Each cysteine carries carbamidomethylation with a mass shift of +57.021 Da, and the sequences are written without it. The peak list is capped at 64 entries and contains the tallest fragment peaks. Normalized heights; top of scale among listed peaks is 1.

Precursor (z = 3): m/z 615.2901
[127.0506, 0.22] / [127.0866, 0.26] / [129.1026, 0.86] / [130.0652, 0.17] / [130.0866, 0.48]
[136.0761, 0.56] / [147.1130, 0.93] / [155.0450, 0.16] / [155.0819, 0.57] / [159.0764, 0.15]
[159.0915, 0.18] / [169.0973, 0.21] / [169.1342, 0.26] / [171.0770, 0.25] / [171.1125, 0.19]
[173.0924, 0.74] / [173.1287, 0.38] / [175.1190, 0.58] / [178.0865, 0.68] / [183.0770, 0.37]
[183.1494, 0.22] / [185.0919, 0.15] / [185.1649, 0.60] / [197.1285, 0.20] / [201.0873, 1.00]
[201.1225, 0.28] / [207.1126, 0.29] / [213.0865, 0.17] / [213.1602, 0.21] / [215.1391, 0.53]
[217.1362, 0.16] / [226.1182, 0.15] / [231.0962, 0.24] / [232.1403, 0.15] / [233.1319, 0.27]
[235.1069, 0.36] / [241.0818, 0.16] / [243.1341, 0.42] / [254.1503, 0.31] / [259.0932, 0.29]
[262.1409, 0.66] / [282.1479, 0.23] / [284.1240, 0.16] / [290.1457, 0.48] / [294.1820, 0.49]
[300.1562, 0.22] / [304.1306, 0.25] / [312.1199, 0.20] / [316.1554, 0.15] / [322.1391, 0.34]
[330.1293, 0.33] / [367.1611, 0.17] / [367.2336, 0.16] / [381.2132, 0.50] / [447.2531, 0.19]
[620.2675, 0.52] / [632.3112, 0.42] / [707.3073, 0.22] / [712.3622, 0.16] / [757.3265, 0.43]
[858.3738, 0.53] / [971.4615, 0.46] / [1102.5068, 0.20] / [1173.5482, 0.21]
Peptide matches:
  EAVIEEAMLTHGWDDK - 0.99
Modified residues: none
Chemical formula: C80H122N20O28S
Error: +1.4 ppm
Share of listed intensity explained: 42%
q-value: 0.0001
Organism: Caenorhabditis elegans
Interpreted peaks: 129.1026 = y1-H2O | 130.0866 = y1-NH3 | 147.1130 = y1 | 159.0915 = imm(W) | 173.0924 = a2 | 183.0770 = b2-H2O | 201.0873 = b2 | 262.1409 = y2 | 282.1479 = b3-H2O | 300.1562 = b3 | 312.1199 = internal EEA-H2O | 330.1293 = internal EEA | 620.2675 = y5 | 632.3112 = b12-H2O^2 | 707.3073 = y12-H2O^2 | 757.3265 = y6 | 858.3738 = y7 | 971.4615 = y8 | 1102.5068 = y9 | 1173.5482 = y10

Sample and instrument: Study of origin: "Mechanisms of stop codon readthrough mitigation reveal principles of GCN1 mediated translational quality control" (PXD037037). Organisms in this study: Caenorhabditis elegans and Homo sapiens. The digest was prepared with trypsin. Recorded with HCD fragmentation (instrument: Q Exactive HF).